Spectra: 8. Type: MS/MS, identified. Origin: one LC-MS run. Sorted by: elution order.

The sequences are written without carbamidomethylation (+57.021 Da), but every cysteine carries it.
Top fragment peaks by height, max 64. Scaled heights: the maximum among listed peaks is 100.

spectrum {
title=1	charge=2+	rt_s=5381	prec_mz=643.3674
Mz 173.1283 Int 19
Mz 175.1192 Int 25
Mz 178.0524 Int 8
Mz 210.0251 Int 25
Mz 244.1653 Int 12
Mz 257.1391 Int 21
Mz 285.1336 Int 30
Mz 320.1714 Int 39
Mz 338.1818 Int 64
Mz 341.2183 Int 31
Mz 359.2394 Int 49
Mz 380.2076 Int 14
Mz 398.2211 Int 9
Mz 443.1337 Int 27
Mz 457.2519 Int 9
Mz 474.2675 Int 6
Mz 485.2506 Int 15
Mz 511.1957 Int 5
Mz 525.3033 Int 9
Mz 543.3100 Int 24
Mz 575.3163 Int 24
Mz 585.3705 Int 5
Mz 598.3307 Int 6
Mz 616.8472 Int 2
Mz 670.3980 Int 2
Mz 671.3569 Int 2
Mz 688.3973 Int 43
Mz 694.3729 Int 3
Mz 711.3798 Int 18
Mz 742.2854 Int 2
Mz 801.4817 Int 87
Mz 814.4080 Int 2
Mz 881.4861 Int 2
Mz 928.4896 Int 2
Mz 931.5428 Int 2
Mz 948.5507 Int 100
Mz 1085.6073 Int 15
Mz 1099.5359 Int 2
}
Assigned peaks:
- y1 +R, 175.1192
- y3 +AL, 359.2394
- y4 +D, 474.2675
- y5 +T, 575.3163
- y6 +L, 688.3973
- y7 +L, 801.4817
- y8 +F, 948.5507
- y9 +H, 1085.6073
- y9^2+, 543.3100
- b3 +SLH, 338.1818
- b4 +F, 485.2506
- b5 +L, 598.3307
- b3-18, 320.1714
- a2, 173.1283
- a4, 457.2519
- internal HF-28, 257.1391
- internal HF, 285.1336
- internal LHF, 398.2211
Likeliest peptide: SLHFLLTDALR
Conf.: 99%
Mass error: +1.0 ppm; Explained intensity: 77%; Backbone bonds with an ion: 8 of 10; Residues the ladder does not order: S1-L2, A9-L10

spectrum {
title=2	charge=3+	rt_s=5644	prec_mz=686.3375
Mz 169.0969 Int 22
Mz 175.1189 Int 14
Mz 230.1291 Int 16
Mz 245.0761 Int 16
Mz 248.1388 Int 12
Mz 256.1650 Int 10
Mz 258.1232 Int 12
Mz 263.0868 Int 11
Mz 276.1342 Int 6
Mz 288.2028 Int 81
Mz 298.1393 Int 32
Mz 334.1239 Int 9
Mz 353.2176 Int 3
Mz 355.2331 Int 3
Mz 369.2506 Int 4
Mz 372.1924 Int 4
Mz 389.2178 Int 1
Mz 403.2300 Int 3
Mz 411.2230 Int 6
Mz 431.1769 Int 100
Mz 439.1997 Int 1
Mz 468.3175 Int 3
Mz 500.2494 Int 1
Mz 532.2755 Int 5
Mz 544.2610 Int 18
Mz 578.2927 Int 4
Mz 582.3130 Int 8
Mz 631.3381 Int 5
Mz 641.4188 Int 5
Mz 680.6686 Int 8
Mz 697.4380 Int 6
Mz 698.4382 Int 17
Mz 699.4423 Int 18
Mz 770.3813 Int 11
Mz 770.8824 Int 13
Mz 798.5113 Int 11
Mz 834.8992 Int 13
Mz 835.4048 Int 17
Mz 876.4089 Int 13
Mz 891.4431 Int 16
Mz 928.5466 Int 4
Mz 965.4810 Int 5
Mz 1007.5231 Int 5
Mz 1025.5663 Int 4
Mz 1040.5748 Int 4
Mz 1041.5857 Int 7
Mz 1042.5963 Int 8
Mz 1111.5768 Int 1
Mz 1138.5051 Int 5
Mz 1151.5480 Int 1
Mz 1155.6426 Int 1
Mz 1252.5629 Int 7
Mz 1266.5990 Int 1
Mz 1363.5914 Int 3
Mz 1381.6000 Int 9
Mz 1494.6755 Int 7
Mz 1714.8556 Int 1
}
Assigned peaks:
- y1 +R, 175.1189
- y2 +L, 288.2028
- y3 +D, 403.2300
- y4 +E, 532.2755
- y5 +V, 631.3381
- y8 +TQF, 1007.5231
- y9^2+ +R, 582.3130
- y12^2+ +NFD, 770.3813
- y13^2+ +E, 834.8992
- y14^2+ +I, 891.4431
- b2 +QF, 276.1342
- b3 +I, 389.2178
- b9, 1151.5480
- b2-18, 258.1232
- b3-17, 372.1924
- b4-18, 500.2494
- b14-18^2+, 876.4089
- a2, 248.1388
- prec-17^3+, 680.6686
- y12^2+ iso1, 770.8824
- y13^2+ iso1, 835.4048
Likeliest peptide: QFIENFDRTQFVEDLR
Conf.: 90%
Mass error: -5.2 ppm; Explained intensity: 39%; Backbone bonds with an ion: 11 of 15; Residues the ladder does not order: Q1-F2, N5-D7, Q10-F11

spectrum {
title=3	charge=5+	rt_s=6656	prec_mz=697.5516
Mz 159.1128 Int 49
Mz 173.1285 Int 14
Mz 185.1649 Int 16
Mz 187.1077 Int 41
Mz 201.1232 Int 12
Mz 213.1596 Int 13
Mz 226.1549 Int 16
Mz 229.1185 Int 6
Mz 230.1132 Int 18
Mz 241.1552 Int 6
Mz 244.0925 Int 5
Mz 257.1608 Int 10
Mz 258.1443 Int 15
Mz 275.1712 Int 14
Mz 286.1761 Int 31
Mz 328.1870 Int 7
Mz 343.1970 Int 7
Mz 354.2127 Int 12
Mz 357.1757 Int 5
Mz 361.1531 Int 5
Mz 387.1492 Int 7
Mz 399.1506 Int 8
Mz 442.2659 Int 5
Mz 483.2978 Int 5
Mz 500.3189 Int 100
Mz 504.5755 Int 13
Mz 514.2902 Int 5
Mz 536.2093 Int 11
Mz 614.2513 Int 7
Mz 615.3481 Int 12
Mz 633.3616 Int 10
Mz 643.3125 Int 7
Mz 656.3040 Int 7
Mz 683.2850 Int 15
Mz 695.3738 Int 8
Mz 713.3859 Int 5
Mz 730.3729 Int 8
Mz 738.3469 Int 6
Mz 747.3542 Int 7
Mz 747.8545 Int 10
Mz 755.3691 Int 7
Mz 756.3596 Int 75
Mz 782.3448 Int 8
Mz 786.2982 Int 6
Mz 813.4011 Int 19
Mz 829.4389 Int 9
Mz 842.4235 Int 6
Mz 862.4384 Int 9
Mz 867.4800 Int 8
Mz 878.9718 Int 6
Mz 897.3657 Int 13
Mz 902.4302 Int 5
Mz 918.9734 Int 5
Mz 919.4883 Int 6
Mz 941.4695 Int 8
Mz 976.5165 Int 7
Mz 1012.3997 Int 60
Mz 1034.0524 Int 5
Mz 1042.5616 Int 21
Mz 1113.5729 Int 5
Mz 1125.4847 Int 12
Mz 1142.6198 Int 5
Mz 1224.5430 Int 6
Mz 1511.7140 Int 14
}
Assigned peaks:
- y2 +QK, 275.1712
- y4 +PK, 500.3189
- y5 +D, 615.3481
- y6 +D, 730.3729
- y7 +V, 829.4389
- y8 +F, 976.5165
- y9 +H, 1113.5729
- y11^2+ +GD, 643.3125
- y13 +PE, 1511.7140
- y13^2+, 756.3596
- y13^3+, 504.5755
- y15^2+ +VI, 862.4384
- y16^2+ +L, 918.9734
- b2 +SV, 187.1077
- b3 +V, 286.1761
- b5 +LD, 514.2902
- b7 +QA, 713.3859
- b9 +NN, 941.4695
- y2-18, 257.1608
- y2-17, 258.1443
- y4-17, 483.2978
- y6-17^2+, 357.1757
- y13-18^2+, 747.3542
- b7-18, 695.3738
- a2, 159.1128
- internal VL-28, 185.1649
- internal LD-28, 201.1232
- internal VL, 213.1596
- internal PK, 226.1549
- internal LD, 229.1185
- internal TQ, 230.1132
- internal DQ, 244.0925
- internal VLD, 328.1870
- internal TQL, 343.1970
- internal PKQ, 354.2127
- internal MTQ, 361.1531
- internal PEGD, 399.1506
- internal TQLV, 442.2659
- internal PEGDH, 536.2093
- y13-18^2+ iso1, 747.8545
Likeliest peptide: SVVLDQANNFQAMTQLVIPEGDHFVDDPKQK
Conf.: 99%
Mass error: +2.2 ppm; Explained intensity: 70%; Backbone bonds with an ion: 16 of 30; Residues the ladder does not order: S1-V2, L4-D5, Q6-A7, F10-Q15, V17-I18, P19-E20, G21-D22, P28-K29, Q30-K31

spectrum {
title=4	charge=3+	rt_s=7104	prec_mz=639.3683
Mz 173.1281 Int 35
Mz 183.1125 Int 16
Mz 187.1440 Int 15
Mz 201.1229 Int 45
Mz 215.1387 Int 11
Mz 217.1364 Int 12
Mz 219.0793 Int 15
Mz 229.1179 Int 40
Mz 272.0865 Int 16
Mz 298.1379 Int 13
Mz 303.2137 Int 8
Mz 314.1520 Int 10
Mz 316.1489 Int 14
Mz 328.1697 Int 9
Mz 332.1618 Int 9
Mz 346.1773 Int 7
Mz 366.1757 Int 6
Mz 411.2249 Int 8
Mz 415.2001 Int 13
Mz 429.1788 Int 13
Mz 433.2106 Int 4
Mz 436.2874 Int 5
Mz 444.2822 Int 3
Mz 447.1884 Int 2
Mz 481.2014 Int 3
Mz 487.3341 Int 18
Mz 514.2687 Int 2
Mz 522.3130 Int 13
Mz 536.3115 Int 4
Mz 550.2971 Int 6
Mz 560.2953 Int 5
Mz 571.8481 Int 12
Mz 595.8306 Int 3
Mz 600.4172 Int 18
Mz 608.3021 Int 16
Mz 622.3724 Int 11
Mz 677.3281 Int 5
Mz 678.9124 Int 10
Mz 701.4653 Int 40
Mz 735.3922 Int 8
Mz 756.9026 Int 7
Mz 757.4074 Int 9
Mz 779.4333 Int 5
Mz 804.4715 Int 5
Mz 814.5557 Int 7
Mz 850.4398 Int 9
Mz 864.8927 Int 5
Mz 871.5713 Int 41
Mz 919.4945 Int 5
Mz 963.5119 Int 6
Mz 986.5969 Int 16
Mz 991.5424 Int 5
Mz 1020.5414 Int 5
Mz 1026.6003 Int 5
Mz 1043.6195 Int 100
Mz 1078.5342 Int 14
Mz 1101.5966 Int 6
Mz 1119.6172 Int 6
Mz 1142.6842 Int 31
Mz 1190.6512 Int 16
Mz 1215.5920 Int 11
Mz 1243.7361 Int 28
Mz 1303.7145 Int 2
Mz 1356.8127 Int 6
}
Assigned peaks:
- y2 +KR, 303.2137
- y4 +AI, 487.3341
- y5 +L, 600.4172
- y6 +T, 701.4653
- y7 +L, 814.5557
- y8 +G, 871.5713
- y8^2+, 436.2874
- y9 +D, 986.5969
- y10 +G, 1043.6195
- y10^2+, 522.3130
- y11 +V, 1142.6842
- y11^2+, 571.8481
- y12 +T, 1243.7361
- y12^2+, 622.3724
- y13 +L, 1356.8127
- y13^2+, 678.9124
- b2 +ID, 229.1179
- y10-17, 1026.6003
- y15-17^2+, 779.4333
- b4-18, 411.2249
- a2, 201.1229
- internal LT-28, 187.1440
- internal LT, 215.1387
- internal SM, 219.0793
- internal DLS-18, 298.1379
- internal LSM-18, 314.1520
- internal DLS, 316.1489
- internal MLT-18, 328.1697
- internal LSM, 332.1618
- internal MLT, 346.1773
- internal SMLT, 433.2106
- internal DLSM, 447.1884
Likeliest peptide: IDLSMLTVGDGLTLAIKR
Conf.: 98%
Mass error: +1.0 ppm; Explained intensity: 68%; Backbone bonds with an ion: 12 of 17; Residues the ladder does not order: I1-D2, L3-M5, A15-I16, K17-R18

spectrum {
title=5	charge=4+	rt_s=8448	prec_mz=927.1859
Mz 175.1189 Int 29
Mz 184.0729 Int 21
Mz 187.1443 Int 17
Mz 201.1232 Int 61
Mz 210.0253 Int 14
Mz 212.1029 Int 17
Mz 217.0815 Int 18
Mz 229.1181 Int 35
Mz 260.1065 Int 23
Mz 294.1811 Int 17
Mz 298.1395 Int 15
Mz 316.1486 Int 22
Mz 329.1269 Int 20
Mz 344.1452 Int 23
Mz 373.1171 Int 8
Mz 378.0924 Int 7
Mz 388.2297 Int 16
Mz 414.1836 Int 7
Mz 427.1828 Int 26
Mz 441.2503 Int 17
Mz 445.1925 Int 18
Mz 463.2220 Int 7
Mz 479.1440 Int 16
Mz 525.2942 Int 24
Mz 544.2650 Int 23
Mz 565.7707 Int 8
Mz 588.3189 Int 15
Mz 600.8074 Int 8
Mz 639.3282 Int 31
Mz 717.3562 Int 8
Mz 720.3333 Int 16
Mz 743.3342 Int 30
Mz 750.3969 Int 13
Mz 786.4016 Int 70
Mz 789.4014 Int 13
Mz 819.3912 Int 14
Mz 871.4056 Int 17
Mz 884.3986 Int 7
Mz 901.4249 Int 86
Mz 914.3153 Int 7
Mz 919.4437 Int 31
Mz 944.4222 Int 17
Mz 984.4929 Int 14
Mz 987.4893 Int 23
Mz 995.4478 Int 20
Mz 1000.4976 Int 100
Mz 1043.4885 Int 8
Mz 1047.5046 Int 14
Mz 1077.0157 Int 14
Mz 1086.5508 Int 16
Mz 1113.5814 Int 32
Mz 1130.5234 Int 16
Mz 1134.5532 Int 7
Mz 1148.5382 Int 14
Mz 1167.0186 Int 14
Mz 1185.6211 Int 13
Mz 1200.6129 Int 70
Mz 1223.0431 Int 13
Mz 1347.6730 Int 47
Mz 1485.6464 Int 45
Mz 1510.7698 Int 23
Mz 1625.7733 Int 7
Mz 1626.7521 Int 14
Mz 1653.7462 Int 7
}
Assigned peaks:
- y1 +R, 175.1189
- y3 +NV, 388.2297
- y4 +H, 525.2942
- y5 +N, 639.3282
- y6 +F, 786.4016
- y7 +D, 901.4249
- y8 +V, 1000.4976
- y9 +I, 1113.5814
- y10 +S, 1200.6129
- y10^2+, 600.8074
- y11 +F, 1347.6730
- y12 +Y, 1510.7698
- y13 +D, 1625.7733
- y15^2+ +M(+15.99)D, 944.4222
- y20^2+, 1223.0431
- b5, 588.3189
- b6 +E, 717.3562
- b8 +AM, 919.4437
- b9 +Q, 1047.5046
- b10 +T, 1148.5382
- y7-17, 884.3986
- b10-18, 1130.5234
- b10-18^2+, 565.7707
- internal TV, 201.1232
- internal VE, 229.1181
- internal MQ, 260.1065
- internal LDD, 344.1452
- internal DDLT, 445.1925
- internal TM(+15.99)DD, 479.1440
Likeliest peptide: MKQTVEAMQTILDDLTM(+15.99)DDYFSIVDFNHNVR
Conf.: 99%
Mass error: -0.4 ppm; Explained intensity: 61%; Backbone bonds with an ion: 19 of 30; Residues the ladder does not order: M1-V5, A7-M8, L12-T16, M17-D18, N29-V30

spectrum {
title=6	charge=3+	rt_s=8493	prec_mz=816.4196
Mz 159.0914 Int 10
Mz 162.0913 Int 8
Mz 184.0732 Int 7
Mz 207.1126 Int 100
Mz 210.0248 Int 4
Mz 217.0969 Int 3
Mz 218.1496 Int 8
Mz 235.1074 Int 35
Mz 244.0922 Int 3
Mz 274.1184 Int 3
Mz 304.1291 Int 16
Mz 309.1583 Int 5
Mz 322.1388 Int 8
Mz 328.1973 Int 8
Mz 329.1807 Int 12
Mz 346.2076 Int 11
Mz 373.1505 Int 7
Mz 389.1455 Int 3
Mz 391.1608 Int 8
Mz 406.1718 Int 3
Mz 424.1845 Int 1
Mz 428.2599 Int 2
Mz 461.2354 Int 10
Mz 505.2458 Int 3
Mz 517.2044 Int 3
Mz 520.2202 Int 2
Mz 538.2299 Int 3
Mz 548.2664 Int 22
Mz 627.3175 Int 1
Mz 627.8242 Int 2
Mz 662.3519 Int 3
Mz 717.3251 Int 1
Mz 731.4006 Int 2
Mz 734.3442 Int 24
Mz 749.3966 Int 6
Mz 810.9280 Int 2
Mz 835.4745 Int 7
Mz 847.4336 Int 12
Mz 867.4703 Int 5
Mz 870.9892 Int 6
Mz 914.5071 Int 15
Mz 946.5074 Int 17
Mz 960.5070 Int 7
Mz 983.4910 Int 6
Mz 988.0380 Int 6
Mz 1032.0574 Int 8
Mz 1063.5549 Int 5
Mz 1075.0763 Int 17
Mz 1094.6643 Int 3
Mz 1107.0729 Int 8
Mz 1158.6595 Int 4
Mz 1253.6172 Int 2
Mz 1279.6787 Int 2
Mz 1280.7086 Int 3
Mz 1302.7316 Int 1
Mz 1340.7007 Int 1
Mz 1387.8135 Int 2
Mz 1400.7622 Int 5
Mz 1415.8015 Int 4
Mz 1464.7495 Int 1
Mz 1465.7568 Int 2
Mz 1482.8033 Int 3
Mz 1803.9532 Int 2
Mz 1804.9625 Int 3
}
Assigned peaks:
- y2 +AK, 218.1496
- y3 +Q, 346.2076
- y4 +D, 461.2354
- y5 +S, 548.2664
- y6 +W, 734.3442
- y7 +L, 847.4336
- y8 +I, 960.5070
- y12, 1464.7495
- y13^2+ +R, 810.9280
- y14^2+ +L, 867.4703
- y15 +A, 1804.9625
- y16^2+ +S, 946.5074
- y18^2+ +SF, 1063.5549
- y19^2+ +S, 1107.0729
- b2 +SF, 235.1074
- b3 +S, 322.1388
- b9, 983.4910
- b12 +PFL, 1340.7007
- y3-18, 328.1973
- y3-17, 329.1807
- y6-17, 717.3251
- y12-64, 1400.7622
- y14-64^2+, 835.4745
- y16-64^2+, 914.5071
- y19-64^2+, 1075.0763
- b2-18, 217.0969
- b3-18, 304.1291
- b4-18, 391.1608
- b5-18, 538.2299
- a2, 207.1126
- internal DQ, 244.0922
- internal WS, 274.1184
- internal WSD, 389.1455
- internal SALR, 428.2599
- internal PFLM(+15.99), 505.2458
- internal WSDQ, 517.2044
- immonium W, 159.0914
- y12 iso1, 1465.7568
Likeliest peptide: SFSSFSALRPFLM(+15.99)ILWSDQAK
Conf.: 99%
Mass error: +0.6 ppm; Explained intensity: 81%; Backbone bonds with an ion: 15 of 20; Residues the ladder does not order: S1-F2, S4-F5, P10-L12, A20-K21

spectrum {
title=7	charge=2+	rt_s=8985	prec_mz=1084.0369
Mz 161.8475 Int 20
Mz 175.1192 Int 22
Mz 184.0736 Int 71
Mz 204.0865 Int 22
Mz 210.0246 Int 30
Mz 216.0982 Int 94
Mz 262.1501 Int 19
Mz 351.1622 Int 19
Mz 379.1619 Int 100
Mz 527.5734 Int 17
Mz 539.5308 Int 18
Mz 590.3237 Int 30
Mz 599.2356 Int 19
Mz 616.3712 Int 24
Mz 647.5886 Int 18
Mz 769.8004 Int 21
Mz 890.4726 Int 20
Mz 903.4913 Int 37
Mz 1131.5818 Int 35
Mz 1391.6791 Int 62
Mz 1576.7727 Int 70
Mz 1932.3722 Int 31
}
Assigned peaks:
- y1 +R, 175.1192
- y5, 616.3712
- y8 +ATD, 903.4913
- y12, 1391.6791
- y14 +NA, 1576.7727
- b2 +TN, 216.0982
- b3 +Y, 379.1619
- a3, 351.1622
Likeliest peptide: TNYIVNAMEDIATDITLNR
Conf.: 90%
Mass error: -1.6 ppm; Explained intensity: 54%; Backbone bonds with an ion: 7 of 18; Residues the ladder does not order: T1-N2, I4-V5, N6-A7, M8-I11, A12-D14, I15-N18

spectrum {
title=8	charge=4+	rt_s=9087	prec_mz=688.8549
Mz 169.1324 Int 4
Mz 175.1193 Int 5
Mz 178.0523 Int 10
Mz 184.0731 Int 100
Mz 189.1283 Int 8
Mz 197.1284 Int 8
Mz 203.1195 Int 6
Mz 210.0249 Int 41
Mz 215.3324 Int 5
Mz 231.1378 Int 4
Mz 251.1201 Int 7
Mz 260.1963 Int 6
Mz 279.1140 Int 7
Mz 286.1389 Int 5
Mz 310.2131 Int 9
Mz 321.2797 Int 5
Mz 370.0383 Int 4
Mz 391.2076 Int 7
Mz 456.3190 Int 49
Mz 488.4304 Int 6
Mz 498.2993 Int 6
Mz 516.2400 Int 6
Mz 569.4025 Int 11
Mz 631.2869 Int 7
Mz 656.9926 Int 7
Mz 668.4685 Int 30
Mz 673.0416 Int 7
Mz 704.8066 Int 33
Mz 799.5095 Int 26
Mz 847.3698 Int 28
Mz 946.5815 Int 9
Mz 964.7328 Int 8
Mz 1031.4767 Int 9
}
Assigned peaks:
- y2 +IK, 260.1963
- y4 +PV, 456.3190
- y5 +L, 569.4025
- y6 +V, 668.4685
- y7 +M, 799.5095
- y8 +F, 946.5815
- b9, 1031.4767
- b9^2+, 516.2400
- b11^2+ +TE, 631.2869
- b12^2+ +M(+15.99), 704.8066
- b15^2+ +LGD, 847.3698
- internal PV-28, 169.1324
- internal PV, 197.1284
- internal FM-28, 251.1201
- internal FM, 279.1140
- internal LGD, 286.1389
- internal VLP, 310.2131
Likeliest peptide: TPEDIRDGFTEM(+15.99)LGDLFMVLPVIK
Conf.: 90%
Mass error: +1.5 ppm; Explained intensity: 53%; Backbone bonds with an ion: 10 of 23; Residues the ladder does not order: T1-F9, T10-E11, L13-D15, P21-V22, I23-K24

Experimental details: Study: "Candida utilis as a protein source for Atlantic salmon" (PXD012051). This sample is of Salmo salar origin. The peptides result from digestion with trypsin. Instrument: Q Exactive.